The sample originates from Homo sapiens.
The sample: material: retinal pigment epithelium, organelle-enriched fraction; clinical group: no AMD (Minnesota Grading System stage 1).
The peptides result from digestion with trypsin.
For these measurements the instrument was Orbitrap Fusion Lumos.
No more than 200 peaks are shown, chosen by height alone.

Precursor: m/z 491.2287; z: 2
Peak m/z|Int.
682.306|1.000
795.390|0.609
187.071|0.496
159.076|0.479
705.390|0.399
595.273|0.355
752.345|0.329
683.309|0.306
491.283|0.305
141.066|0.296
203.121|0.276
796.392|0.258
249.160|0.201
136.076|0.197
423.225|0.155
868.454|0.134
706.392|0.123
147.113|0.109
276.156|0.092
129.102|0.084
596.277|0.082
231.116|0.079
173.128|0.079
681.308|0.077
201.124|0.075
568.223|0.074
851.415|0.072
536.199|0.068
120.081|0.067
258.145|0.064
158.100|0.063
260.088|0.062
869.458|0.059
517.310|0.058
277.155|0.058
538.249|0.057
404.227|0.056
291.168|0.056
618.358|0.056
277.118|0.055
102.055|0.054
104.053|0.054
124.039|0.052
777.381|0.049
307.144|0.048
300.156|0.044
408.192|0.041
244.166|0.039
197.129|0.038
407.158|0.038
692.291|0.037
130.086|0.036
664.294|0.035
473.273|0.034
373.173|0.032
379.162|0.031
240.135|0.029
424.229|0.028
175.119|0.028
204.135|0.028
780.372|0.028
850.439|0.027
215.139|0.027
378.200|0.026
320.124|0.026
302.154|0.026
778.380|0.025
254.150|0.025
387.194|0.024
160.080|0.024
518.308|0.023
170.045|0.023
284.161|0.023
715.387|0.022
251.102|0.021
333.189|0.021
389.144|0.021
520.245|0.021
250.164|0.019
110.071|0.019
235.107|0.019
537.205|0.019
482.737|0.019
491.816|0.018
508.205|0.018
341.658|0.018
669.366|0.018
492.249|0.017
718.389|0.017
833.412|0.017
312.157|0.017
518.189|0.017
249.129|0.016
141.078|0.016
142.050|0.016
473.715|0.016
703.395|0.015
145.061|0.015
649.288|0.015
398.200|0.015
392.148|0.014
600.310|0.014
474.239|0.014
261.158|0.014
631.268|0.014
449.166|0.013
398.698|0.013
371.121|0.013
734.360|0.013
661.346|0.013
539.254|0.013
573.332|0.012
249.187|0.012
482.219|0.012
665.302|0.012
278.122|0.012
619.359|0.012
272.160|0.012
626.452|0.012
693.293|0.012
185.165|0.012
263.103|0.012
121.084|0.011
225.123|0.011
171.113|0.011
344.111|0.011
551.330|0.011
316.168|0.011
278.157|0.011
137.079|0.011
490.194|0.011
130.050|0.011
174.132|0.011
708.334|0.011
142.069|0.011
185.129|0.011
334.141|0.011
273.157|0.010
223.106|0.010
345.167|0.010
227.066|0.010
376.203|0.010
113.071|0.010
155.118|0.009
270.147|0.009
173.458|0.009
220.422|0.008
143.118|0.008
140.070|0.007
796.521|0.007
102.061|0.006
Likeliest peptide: GELSGDFEK (near certain, 99%)
Modifications: none
Elemental formula: C42H64N10O17
Theoretical neutral mass: 980.4451 Da
Precursor error: -2.3 ppm
Backbone bonds with an ion: 7 of 8
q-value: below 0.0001
Protein match: Annexin A6 (ANXA6, P08133)
Position in protein: 232-240
Organism: Homo sapiens
Order taken from the database: G1-E2
Explained peaks:
m/z 147.11: y1
m/z 276.16: y2
m/z 423.23: y3
m/z 538.25: y4
m/z 595.27: y5
m/z 682.31: y6
m/z 341.66: y6^2
m/z 795.39: y7
m/z 398.20: y7^2
m/z 187.07: b2
m/z 300.16: b3
m/z 129.10: y1-H2O
m/z 130.09: y1-NH3
m/z 258.15: y2-H2O
m/z 520.25: y4-H2O
m/z 664.29: y6-H2O
m/z 777.38: y7-H2O
m/z 159.08: a2
m/z 272.16: a3
m/z 145.06: int(SG)
m/z 173.13: int(LS-CO)
m/z 201.12: int(LS)
m/z 235.11: int(DF-CO)
m/z 260.09: int(SGD)
m/z 263.10: int(DF)
m/z 277.12: int(FE)
m/z 320.12: int(GDF)
m/z 373.17: int(LSGD)
m/z 392.15: int(DFE)
m/z 407.16: int(SGDF)
m/z 449.17: int(GDFE)
m/z 102.06: Imm-E
m/z 120.08: Imm-F
m/z 121.08: Imm-F M+1
m/z 160.08: a2 M+1
m/z 174.13: int(LS-CO) M+1
m/z 278.12: int(FE) M+1
m/z 398.70: y7^2 M+1
m/z 424.23: y3 M+1
m/z 539.25: y4 M+1
m/z 596.28: y5 M+1
m/z 665.30: y6-H2O M+1
m/z 683.31: y6 M+1
m/z 778.38: y7-H2O M+1
m/z 796.39: y7 M+1